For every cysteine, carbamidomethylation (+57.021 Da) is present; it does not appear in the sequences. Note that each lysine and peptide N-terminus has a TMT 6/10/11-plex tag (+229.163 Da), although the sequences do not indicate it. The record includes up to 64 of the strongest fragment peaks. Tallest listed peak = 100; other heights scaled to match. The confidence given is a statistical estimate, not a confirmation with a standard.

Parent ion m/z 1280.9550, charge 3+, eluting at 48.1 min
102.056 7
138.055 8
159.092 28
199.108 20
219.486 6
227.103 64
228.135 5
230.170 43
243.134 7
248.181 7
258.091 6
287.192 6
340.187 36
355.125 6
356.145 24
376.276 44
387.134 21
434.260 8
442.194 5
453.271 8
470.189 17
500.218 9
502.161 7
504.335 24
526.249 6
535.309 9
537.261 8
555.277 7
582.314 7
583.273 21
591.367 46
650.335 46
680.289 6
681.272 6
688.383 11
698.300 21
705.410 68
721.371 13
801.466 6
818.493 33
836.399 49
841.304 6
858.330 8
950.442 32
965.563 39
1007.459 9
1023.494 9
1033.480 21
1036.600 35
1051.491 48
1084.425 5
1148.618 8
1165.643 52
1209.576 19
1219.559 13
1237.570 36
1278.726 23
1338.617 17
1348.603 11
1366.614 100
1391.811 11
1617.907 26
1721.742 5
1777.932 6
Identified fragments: 102.056 [imm. E] | 159.092 [imm. W] | 199.108 [int EP-CO] | 227.103 [int EP] | 228.135 [int NL] | 230.170 [tag ion] | 243.134 [int EL] | 258.091 [int CP] | 287.192 [b1] | 340.187 [int PEL] | 356.145 [int EPE] | 376.276 [y1] | 387.134 [int CPE] | 434.260 [b2] | 453.271 [int PELI] | 470.189 [int PEEN] | 500.218 [int CPEL] | 502.161 [int DCPE] | 504.335 [y2] | 535.309 [b3] | 582.314 [int PELIE] | 583.273 [int PEENL] | 591.367 [y3] | 650.335 [b4] | 688.383 [y4-NH3] | 698.300 [int PEENLD] | 705.410 [y4] | 721.371 [b5] | 801.466 [y5-NH3] | 818.493 [y5] | 836.399 [b6] | 950.442 [b7] | 965.563 [y6] | 1023.494 [a8] | 1033.480 [b8-H2O] | 1036.600 [y7] | 1051.491 [b8] | 1148.618 [y8-NH3] | 1165.643 [y8] | 1209.576 [a9] | 1219.559 [b9-H2O] | 1237.570 [b9] | 1278.726 [y9] | 1338.617 [a10] | 1348.603 [b10-H2O] | 1366.614 [b10] | 1391.811 [y10] | 1617.907 [y12] | 1721.742 [b13] | 1777.932 [y13]
Best match: GFTDADNTWEPEENLDCPELIEAFLNSQK - almost certain
Mods: only the fixed ones
Calculated monoisotopic mass: 3839.8242 Da
Precursor error: +4.9 ppm
Explained intensity: 93%
Bonds covered: 23 of 28
Taxon: Homo sapiens

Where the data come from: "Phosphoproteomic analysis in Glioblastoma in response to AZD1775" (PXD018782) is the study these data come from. In terms of species, the sample is from Homo sapiens. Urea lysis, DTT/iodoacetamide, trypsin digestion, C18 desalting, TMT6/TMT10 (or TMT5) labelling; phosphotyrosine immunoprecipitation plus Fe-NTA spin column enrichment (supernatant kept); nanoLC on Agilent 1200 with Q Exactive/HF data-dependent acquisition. Digestion protease: trypsin. Fragmentation method: HCD.